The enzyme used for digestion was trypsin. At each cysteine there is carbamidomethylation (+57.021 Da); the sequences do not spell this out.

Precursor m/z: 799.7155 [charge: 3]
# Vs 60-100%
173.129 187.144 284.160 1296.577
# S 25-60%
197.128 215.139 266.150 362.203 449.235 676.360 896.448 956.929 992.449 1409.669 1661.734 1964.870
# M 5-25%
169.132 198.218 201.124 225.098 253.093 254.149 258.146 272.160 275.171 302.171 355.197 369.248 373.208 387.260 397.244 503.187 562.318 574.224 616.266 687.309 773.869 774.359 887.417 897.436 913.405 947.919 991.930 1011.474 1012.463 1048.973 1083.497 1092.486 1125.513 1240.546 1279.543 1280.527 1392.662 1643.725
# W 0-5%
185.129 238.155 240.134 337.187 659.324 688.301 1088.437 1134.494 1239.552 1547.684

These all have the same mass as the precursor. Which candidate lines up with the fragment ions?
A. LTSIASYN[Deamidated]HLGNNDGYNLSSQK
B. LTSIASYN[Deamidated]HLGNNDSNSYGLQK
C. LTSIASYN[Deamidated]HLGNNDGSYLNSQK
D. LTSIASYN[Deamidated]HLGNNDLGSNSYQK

A, LTSIASYN[Deamidated]HLGNNDGYNLSSQK.

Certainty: 0.85
Peak annotations:
275.171 → y2 +QK
362.203 → y3 +S
449.235 → y4 +S
562.318 → y5 +L
676.360 → y6 +N
896.448 → y8 +GY
1011.474 → y9 +D
1125.513 → y10 +N
1239.552 → y11 +N
1296.577 → y12 +G
1409.669 → y13 +L
773.869 → y14++ +H
1661.734 → y15 +N[Deamidated]
991.930 → y18++ +ASY
215.139 → b2 +LT
302.171 → b3 +S
258.146 → y2-NH3
1279.543 → y12-NH3
1643.725 → y15-H2O
947.919 → y17-NH3++
1964.870 → y18-H2O
1083.497 → y20-NH3++
197.128 → b2-H2O
284.160 → b3-H2O
397.244 → b4-H2O
187.144 → a2
173.129 → int(SI-CO)
185.129 → int(IA)
201.124 → int(SI)
225.098 → int(N[Deamidated]H-CO)
253.093 → int(N[Deamidated]H)
254.149 → int(SIA-H2O)
272.160 → int(SIA)
373.208 → int(TSIA)
503.187 → int(SYN[Deamidated]H)